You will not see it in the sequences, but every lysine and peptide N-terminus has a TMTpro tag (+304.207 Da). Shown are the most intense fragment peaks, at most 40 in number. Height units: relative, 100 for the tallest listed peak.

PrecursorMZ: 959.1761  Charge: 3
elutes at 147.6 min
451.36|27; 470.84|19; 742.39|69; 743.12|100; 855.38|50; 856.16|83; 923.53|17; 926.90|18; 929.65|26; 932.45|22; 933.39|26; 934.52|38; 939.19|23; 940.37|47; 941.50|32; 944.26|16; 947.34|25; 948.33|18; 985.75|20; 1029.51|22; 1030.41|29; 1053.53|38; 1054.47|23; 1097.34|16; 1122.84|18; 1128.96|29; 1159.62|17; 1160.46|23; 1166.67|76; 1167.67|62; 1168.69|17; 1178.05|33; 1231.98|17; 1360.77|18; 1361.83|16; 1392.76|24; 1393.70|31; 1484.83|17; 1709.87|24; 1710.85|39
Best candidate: DFPFELIPEPPEGGLPGPWALHR (confidence 90%)
Chemical formula: C131[13C]7H200N30[15N]2O35
Calculated mass: 2874.5029 Da
Mass error: +1.2 ppm
Intensity explained: 42%
Bonds covered: 6 of 22
Protein's organism: Homo sapiens
Neutral mass: 2874.506 Da
Stretches of unproven order: D1-E5, P8-E9, P10-E12, G13-L15, P16-R23
What each peak is:
- 470.84: b5++
- 742.39: y14++
- 855.38: y16++
- 933.39: y8
- 940.37: b5
- 941.50: b5 13C
- 1029.51: y9-NH3
- 1053.53: b6
- 1054.47: b6 13C
- 1160.46: y11
- 1166.67: b7
- 1167.67: b7 13C
- 1392.76: b9
- 1709.87: y16

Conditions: Sample from Homo sapiens. Sample conditions: strain: HEK293T; material: cultured cells; extract: AHA-labelled newly synthesized proteins, streptavidin enrichment. Proteolysis was carried out with trypsin. For these measurements the instrument was Orbitrap Fusion Lumos and fragmentation was done by CID. MS2 resolution: low (0.5 m/z tolerance).